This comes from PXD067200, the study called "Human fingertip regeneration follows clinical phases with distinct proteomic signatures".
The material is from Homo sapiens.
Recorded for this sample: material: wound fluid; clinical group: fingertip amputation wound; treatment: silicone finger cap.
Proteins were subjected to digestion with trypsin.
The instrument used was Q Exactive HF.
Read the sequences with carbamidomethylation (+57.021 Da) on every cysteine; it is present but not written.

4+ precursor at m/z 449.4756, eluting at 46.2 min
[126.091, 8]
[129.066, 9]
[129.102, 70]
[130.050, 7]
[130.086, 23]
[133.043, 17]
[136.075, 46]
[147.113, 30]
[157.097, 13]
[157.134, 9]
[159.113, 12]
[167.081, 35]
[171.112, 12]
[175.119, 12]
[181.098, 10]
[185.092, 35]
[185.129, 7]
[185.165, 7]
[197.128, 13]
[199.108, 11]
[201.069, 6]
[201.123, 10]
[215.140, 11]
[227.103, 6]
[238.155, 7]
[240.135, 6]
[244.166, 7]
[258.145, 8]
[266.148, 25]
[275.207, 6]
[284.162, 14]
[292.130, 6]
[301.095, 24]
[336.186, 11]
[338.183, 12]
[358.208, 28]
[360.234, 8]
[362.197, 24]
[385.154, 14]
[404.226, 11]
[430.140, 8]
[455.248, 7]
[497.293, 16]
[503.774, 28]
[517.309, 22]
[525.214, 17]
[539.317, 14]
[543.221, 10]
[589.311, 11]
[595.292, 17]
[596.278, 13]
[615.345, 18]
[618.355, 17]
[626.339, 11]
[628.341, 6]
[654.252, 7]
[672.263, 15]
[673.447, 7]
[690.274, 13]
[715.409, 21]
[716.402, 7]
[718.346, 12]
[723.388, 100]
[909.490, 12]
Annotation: y1 +K = 147.113, y3 +GR = 360.234, y4 +H = 497.293, y5 +E = 626.339, y6 +P = 723.388, y6^2 = 362.197, y8 +SV = 909.490, y8^2 = 455.248, y9^2 +P = 503.774, y9^3 = 336.186, b6 = 690.274, y1-H2O = 129.102, y1-NH3 = 130.086, b3-H2O = 385.154, b5-H2O = 543.221, b6-H2O = 672.263, a2 = 215.140, int VPS-H2O = 266.148, int VPS = 284.162, Imm-C(cam) = 133.043
Top hit: ELCGTEVPSVPEHGRK
Probability: 99%
Mods: only the fixed ones
Theoretical neutral mass: 1793.8730 Da
Precursor mass error: +0.1 ppm
Cleavages seen: 8 of 15
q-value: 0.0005
Cleavage: one end was not made by the enzyme
Stretches of unproven order: E1-E6, S9-V10, G14-R15